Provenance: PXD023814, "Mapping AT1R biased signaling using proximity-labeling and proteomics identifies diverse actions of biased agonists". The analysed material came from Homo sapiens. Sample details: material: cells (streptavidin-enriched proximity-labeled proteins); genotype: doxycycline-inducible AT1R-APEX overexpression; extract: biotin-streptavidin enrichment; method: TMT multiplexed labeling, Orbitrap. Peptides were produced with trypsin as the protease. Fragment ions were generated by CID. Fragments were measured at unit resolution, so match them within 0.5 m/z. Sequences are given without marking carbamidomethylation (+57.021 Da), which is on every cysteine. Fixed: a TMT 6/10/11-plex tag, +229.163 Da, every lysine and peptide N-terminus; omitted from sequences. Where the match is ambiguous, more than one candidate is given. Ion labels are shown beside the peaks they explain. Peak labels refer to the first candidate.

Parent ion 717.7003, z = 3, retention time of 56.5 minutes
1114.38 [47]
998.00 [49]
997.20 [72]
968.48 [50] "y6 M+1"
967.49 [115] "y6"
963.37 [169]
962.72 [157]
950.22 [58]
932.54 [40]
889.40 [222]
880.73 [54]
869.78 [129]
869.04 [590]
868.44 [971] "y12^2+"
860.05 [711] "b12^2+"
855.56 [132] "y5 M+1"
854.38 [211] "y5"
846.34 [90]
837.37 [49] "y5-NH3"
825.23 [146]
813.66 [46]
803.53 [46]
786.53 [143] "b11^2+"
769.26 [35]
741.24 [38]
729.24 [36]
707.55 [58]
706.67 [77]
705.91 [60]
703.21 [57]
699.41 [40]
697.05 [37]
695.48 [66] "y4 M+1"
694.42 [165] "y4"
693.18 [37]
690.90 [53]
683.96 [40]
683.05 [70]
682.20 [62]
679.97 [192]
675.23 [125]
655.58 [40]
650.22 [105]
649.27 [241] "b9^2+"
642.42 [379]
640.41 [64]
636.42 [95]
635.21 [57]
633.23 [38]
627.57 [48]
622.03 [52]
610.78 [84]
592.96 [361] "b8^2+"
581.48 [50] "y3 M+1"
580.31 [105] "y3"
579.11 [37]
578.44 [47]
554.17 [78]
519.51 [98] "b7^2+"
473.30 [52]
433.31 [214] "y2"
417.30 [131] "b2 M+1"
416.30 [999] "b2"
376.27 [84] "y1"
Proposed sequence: ADPHCLNFLCNFGK
Conf.: 0.99
Alternatives: none found
Modified residues: only the fixed ones | Formula: C90[13C]8H149N23[15N]2O25S2 | Theoretical neutral mass: 2150.0807 Da | Precursor error: -0.8 ppm | Source protein: Integrin alpha-4 (ITGA4, P13612) | Organism: Homo sapiens | Precursor neutral mass: 2150.079 Da